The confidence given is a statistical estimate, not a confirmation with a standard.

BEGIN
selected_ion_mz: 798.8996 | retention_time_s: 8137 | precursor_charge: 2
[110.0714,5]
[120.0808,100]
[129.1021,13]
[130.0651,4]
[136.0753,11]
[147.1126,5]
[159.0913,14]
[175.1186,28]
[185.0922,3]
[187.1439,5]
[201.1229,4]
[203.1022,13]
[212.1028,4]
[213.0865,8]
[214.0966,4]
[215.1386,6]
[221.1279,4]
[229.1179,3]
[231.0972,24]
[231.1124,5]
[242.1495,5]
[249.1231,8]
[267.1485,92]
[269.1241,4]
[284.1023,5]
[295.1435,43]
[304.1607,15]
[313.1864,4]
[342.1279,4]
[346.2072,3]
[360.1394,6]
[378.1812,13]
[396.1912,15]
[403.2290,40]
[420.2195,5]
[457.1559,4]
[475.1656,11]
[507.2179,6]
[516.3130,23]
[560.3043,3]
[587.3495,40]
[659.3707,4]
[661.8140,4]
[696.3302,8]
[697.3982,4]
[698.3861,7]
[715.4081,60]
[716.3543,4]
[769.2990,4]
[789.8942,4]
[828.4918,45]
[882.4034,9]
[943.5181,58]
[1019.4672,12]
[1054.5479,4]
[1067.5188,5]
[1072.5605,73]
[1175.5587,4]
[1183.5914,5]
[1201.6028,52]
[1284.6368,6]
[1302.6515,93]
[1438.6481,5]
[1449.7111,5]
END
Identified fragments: nothing assigned
Best hit: unassigned
Precursor neutral mass: 1595.785 Da

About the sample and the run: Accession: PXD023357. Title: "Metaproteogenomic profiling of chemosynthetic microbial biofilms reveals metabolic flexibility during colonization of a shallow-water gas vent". Protease used: trypsin.